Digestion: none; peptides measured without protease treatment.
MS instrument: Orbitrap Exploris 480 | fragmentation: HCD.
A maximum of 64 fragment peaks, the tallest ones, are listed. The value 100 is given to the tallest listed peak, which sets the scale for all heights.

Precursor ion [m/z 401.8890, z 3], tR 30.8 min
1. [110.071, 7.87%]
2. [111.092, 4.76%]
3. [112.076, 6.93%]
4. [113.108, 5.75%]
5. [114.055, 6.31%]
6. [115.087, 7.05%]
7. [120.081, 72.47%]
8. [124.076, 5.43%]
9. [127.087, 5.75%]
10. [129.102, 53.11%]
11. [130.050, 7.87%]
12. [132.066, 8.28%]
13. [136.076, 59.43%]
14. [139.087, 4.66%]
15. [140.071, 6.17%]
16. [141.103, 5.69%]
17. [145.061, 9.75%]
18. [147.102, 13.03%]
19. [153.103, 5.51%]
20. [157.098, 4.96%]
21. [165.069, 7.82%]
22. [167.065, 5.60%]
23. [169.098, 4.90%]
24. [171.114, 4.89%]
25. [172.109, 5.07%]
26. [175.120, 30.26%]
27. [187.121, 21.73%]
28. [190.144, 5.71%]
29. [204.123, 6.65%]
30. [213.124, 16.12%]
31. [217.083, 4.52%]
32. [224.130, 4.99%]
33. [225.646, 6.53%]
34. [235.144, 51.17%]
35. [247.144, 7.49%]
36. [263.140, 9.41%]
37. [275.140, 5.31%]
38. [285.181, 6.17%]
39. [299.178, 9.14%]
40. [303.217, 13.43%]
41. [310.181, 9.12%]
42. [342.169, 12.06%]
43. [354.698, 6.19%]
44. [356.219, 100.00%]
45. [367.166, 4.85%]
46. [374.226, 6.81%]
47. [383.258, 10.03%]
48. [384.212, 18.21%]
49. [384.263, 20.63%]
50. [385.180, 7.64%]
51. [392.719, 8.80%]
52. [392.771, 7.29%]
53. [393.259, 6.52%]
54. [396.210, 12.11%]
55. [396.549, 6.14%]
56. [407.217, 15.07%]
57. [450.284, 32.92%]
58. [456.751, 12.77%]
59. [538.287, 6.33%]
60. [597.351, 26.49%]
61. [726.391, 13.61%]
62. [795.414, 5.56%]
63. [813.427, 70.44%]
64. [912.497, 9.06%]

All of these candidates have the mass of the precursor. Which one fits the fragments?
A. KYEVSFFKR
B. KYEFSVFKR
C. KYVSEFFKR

Answer: C (KYVSEFFKR).

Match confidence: 99%
Marked peaks:
m/z 120.081: imm F
m/z 813.427: y6
m/z 136.076: imm Y
m/z 235.144: int YV-CO
m/z 450.284: y3
m/z 175.120: y1
m/z 597.351: y4
m/z 407.217: y6++
m/z 726.391: y5
m/z 303.217: y2
m/z 456.751: y7++
m/z 396.210: prec-NH3+++
m/z 263.140: int YV
m/z 299.178: y4++
m/z 912.497: y7
m/z 225.646: y3++
m/z 538.287: y8++
m/z 354.698: y5-H2O++
m/z 795.414: y6-H2O
m/z 275.140: b2-NH3
m/z 217.083: int SE